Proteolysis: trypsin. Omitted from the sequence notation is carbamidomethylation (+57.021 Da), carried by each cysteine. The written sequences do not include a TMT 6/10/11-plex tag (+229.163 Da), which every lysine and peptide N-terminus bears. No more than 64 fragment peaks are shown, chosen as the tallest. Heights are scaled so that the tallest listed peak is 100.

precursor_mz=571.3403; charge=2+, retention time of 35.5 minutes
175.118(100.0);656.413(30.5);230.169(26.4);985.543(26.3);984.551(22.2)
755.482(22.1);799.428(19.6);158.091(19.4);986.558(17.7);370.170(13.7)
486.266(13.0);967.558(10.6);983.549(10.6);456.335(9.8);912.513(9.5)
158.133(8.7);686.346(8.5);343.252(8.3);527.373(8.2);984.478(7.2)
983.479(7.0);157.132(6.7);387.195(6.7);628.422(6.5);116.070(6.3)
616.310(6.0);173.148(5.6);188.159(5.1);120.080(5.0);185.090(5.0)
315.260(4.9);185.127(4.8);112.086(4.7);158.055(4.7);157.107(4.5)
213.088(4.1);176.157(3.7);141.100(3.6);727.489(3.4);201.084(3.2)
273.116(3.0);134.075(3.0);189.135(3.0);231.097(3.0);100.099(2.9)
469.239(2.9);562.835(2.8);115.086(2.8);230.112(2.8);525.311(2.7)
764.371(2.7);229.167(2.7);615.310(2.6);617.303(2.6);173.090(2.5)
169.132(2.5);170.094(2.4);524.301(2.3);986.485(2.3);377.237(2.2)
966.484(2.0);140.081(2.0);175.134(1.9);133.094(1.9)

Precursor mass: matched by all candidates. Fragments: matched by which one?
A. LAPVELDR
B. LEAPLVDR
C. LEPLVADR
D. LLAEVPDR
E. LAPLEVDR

Result: D, LLAEVPDR. Matched b and y ion counts: 4 for A, 4 for B, 4 for C, 12 for D and 4 for E.

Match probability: 99%
Explained peaks: 112.086 -> immonium R-NH3 | 157.107 -> y1-H2O | 157.132 -> int LA-CO | 158.091 -> y1-NH3 | 173.090 -> int AE-CO | 175.118 -> y1 | 185.090 -> int PD-CO | 185.127 -> int LA | 201.084 -> int AE | 213.088 -> int PD | 230.169 -> tag ion | 273.116 -> y2-NH3 | 315.260 -> a1 | 343.252 -> b1 | 370.170 -> y3-NH3 | 387.195 -> y3 | 456.335 -> b2 | 469.239 -> y4-NH3 | 486.266 -> y4 | 527.373 -> b3 | 615.310 -> y5 | 628.422 -> a4 | 656.413 -> b4 | 686.346 -> y6 | 727.489 -> a5 | 755.482 -> b5 | 799.428 -> y7 | 967.558 -> b7